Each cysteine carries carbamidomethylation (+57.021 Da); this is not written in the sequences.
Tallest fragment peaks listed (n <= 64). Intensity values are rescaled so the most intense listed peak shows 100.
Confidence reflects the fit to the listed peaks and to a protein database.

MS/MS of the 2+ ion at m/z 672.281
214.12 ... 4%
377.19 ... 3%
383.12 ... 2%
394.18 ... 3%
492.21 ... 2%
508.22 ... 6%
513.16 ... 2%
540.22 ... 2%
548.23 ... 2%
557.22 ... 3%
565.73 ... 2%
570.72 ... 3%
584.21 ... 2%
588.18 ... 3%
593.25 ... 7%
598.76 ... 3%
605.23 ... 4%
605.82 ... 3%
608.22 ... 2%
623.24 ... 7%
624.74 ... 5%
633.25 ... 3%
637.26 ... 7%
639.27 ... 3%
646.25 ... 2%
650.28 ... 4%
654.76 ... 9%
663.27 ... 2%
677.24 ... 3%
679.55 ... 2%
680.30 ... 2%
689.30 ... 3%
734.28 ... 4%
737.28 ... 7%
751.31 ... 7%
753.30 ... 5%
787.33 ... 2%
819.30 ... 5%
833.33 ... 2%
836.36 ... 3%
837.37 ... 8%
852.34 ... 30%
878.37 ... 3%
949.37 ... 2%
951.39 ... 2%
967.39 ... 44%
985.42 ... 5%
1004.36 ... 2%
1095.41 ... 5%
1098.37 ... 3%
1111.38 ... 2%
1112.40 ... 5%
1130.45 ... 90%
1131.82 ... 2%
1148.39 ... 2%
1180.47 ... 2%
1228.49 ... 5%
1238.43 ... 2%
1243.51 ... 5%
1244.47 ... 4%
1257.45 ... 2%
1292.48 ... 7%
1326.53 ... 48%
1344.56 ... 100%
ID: VNYDTNENSCK
How sure: confident
Mods: only the fixed ones
Formula: C53H82N16O23S
Calculated monoisotopic mass: 1342.5459 Da
Bond coverage: 8 of 10
Order not fixed by the main ion series: S9-K11
Explained peaks: b3 377.19 | y3 394.18 | b4 492.21 | y4 508.22 | y9^2+ 565.73 | b5 593.25 | y5 637.26 | precursor-H2O^2+ 663.27 | b6-H2O 689.30 | y6-NH3 734.28 | y6 751.31 | b7-NH3 819.30 | b7 836.36 | y7 852.34 | y8-H2O 949.37 | y8 967.39 | y9 1130.45 | y10 1244.47

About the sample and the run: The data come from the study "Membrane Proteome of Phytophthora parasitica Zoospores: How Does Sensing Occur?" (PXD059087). Sample origin: Phytophthora nicotianae. Experimental condition: material: zoospore cell body membrane fraction; time: zoospore stage; medium: V8 liquid medium, then 2% water agar for 7 days, zoospores released in water; extract: membrane-enriched (Mem-PER), SDS-PAGE gel band in-gel tryptic digest. Cleavage enzyme: trypsin. Mass spectrometer used: timsTOF Pro.